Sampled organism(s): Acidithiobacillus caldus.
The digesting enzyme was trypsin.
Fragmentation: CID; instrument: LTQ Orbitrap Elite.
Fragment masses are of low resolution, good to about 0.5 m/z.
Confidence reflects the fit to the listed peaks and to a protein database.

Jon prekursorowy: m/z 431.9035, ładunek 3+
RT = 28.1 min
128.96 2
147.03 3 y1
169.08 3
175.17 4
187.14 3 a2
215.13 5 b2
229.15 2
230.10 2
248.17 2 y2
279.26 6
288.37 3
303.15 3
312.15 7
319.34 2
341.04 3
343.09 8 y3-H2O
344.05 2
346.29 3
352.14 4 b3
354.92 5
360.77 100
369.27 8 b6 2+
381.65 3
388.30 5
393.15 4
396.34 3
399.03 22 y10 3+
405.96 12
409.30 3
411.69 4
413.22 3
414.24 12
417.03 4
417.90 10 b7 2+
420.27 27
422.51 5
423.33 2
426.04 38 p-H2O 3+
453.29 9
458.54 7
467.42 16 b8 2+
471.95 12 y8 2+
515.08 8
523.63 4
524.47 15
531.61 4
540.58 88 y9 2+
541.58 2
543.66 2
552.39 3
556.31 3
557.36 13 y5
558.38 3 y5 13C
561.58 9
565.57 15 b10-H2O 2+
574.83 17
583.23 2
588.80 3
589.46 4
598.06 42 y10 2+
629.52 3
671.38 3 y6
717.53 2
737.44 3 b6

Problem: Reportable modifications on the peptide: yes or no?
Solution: The answer is no.

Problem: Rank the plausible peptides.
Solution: VDHRDNPVLTK [firm]

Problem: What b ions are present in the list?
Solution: b2, b3, b6, b7 and b8.

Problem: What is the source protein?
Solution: Thiosulfohydrolase SoxB (BAE27_09475, A0A1E7YLY7), residues 543 to 553; number of other genes with the same peptide: 2.